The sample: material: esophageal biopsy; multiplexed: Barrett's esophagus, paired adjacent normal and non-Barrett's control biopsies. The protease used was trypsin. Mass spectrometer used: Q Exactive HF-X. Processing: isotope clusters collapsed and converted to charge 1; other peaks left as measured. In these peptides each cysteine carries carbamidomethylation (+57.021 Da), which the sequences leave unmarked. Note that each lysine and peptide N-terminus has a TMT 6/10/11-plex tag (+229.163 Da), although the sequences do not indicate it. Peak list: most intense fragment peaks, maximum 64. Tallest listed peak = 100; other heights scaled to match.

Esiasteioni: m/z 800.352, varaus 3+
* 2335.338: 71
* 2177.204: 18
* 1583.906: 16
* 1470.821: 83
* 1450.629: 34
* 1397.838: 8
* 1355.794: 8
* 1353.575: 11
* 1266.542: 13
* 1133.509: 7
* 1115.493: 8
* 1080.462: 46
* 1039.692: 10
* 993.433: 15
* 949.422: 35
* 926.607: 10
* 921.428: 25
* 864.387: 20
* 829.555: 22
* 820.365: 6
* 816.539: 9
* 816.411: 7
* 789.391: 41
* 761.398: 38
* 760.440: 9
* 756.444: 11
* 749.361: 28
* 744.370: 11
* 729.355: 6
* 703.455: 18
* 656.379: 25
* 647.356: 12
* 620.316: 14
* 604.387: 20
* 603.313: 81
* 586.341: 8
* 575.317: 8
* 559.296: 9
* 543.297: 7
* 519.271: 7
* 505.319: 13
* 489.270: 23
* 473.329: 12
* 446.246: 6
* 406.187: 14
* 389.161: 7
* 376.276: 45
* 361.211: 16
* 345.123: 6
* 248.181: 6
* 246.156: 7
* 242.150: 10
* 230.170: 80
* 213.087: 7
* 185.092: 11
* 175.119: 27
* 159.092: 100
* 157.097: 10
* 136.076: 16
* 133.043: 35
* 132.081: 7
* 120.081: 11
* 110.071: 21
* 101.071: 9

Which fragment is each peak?
159.092 Imm-W, 603.313 b3, 230.170 tag ion, 1080.462 y9, 789.391 b4, 761.398 a4, 949.422 b5, 133.043 Imm-C(cam), 1450.629 y12, 749.361 y6, 175.119 y1, 921.428 a5, 489.270 b2, 864.387 y7, 361.211 b1, 993.433 y8, 620.316 y5, 406.187 y3, 1266.542 y10, 1353.575 y11, 185.092 int. PS, 157.097 int. PS-CO, 101.071 Imm-Q, 1115.493 b7-H2O, 575.317 a3, 246.156 y2, 519.271 y4, 389.161 y3-NH3, 1133.509 b7, 345.123 int. CPS

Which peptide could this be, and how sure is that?
MQNWCPSWSEDETLCAR
P(correct): 0.99

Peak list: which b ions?
b1, b2, b3, b4, b5 and b7.

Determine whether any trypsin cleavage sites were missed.
None present.